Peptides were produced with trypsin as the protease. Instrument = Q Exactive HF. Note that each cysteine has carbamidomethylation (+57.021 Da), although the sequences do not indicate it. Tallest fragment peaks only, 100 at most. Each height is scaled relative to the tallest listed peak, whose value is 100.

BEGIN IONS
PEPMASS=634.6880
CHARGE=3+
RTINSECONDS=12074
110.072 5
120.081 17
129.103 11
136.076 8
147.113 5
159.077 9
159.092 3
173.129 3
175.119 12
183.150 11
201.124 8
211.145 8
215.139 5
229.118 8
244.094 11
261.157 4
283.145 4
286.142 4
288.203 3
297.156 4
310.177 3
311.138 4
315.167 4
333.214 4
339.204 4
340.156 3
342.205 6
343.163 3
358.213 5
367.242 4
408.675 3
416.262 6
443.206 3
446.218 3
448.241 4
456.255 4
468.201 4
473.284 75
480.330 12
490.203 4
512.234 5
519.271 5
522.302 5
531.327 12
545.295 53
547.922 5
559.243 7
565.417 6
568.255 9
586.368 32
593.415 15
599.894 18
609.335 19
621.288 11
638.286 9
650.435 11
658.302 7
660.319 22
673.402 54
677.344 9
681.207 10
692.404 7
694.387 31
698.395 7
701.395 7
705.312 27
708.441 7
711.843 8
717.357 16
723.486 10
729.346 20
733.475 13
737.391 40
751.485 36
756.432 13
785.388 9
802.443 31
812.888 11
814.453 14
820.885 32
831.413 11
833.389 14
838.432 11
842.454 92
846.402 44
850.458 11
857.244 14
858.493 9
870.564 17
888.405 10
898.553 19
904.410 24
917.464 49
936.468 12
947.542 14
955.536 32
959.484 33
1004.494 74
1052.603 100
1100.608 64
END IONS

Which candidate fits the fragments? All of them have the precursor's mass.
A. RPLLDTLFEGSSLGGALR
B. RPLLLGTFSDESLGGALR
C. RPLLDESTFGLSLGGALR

The answer is B, RPLLLGTFSDESLGGALR.

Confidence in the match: secure, 99%
Fragment ions:
| m/z | ion |
|---|---|
| 120.081 | immonium F |
| 175.119 | y1 |
| 288.203 | y2 |
| 315.167 | SLGG internal |
| 367.242 | b3 |
| 416.262 | y4 |
| 456.255 | y5-NH3 |
| 473.284 | y5 |
| 480.330 | b4 |
| 565.417 | a5 |
| 586.368 | y6 |
| 593.415 | b5 |
| 650.435 | b6 |
| 673.402 | y7 |
| 723.486 | a7 |
| 733.475 | b7-H2O |
| 751.485 | b7 |
| 802.443 | y8 |
| 898.553 | b8 |
| 917.464 | y9 |
| 1004.494 | y10 |
| 1100.608 | b10 |